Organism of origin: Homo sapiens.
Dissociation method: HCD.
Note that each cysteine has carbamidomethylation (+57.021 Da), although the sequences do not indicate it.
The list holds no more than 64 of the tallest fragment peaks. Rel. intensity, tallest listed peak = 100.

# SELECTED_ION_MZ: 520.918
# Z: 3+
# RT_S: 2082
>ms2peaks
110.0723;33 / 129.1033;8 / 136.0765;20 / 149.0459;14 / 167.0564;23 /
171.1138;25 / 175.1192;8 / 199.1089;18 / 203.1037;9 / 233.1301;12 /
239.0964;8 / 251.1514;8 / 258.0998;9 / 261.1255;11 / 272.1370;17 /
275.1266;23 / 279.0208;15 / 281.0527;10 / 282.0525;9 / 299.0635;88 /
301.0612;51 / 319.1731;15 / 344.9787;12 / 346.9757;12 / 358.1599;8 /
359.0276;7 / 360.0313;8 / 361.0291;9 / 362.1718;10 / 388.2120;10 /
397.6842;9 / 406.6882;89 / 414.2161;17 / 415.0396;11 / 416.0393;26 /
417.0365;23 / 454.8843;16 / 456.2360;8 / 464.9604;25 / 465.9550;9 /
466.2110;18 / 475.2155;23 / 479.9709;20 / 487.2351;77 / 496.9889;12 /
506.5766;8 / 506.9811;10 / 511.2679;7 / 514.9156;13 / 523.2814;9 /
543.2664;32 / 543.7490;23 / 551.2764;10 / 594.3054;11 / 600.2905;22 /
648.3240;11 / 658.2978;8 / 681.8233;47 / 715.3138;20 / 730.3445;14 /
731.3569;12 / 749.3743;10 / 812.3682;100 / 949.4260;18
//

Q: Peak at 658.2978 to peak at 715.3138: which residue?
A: Gap of 57.0160 observed, consistent with residue mass 57.0215 for glycine (G).

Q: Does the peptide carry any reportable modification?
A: No, none.

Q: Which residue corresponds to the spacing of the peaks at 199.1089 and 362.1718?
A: The gap amounts to 163.0629; the matching residue is tyrosine (Y) at residue mass 163.0633.

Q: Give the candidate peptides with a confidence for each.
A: TPYLHHPGDSHSGR
Reliability: 99%
Other possibilities: none

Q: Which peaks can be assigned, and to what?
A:
110.0723,immonium H
136.0765,immonium Y
171.1138,a2
175.1192,y1
199.1089,b2
233.1301,int(PY-CO)
251.1514,int(LH)
261.1255,int(PY)
272.1370,y5²⁺
275.1266,int(HH)
319.1731,y3
358.1599,y7²⁺
362.1718,b3
388.2120,int(LHH)
397.6842,y8-H2O²⁺
406.6882,y8²⁺
414.2161,int(YLH)
454.8843,y12³⁺
456.2360,y4
466.2110,y9-H2O²⁺
475.2155,y9²⁺
487.2351,y13³⁺
511.2679,int(PYLH)
514.9156,p-H2O³⁺
543.2664,y5
543.7490,y10²⁺
551.2764,int(YLHH)
594.3054,b5-H2O
600.2905,y11²⁺
648.3240,int(PYLHH)
658.2978,y6
681.8233,y12²⁺
715.3138,y7
730.3445,y13²⁺
731.3569,b6-H2O
749.3743,b6
812.3682,y8
949.4260,y9